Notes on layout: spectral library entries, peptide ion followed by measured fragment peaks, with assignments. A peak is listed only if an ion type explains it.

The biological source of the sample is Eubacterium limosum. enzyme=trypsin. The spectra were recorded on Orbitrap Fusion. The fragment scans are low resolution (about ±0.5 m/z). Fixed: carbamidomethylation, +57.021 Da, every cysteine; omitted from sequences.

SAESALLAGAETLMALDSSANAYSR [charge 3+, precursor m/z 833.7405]
[262.18, 9] y2
[425.24, 13] y3
[496.30, 8] y4
[610.29, 45] y5
[611.22, 10] y5 13C
[672.20, 31] b7
[681.29, 20] y6
[682.13, 10] y6 13C
[708.71, 7] b15++
[743.36, 74] b8
[744.38, 24] b8 13C
[768.30, 23] y7
[769.47, 11] y7 13C
[800.34, 8] b9
[815.25, 11] y15++
[879.05, 100] y17++
[914.45, 49] y18++
[936.87, 37] b20-H2O++
[945.40, 7] b20++
[970.51, 9] y9
[1027.65, 13] y20++
[1037.91, 11] b22++
[1063.09, 20] y21++
[1083.32, 9] y10
[1106.55, 11] y22++
[1110.69, 13] b23-H2O++
[1119.63, 28] b23++
[1154.47, 17] y11
[1170.95, 8] y23++
[1214.58, 17] b13
[1416.59, 11] b15
ID confidence: almost certain, 99%

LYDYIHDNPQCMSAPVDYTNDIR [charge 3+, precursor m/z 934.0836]
[618.33, 4] y5
[710.46, 9] b11++
[771.70, 10] y13++
[775.90, 5] b12++
[781.38, 11] y6
[810.46, 6] b13-H2O++
[819.52, 16] b13++
[846.04, 57] b14-H2O++
[855.04, 54] b14++
[995.52, 4] y8
[1034.56, 7] b8
[1067.25, 4] y18++
[1092.57, 100] y9
[1093.56, 45] y9 13C
[1163.63, 9] y10
[1164.78, 3] y10 13C
[1248.13, 3] b21-H2O++
[1250.72, 13] y11
[1257.33, 4] b21++
[1259.61, 9] b10
[1313.68, 6] b22++
[1381.72, 4] y12
[1382.83, 3] y12 13C
[1708.84, 8] b14
ID confidence: almost certain, 99%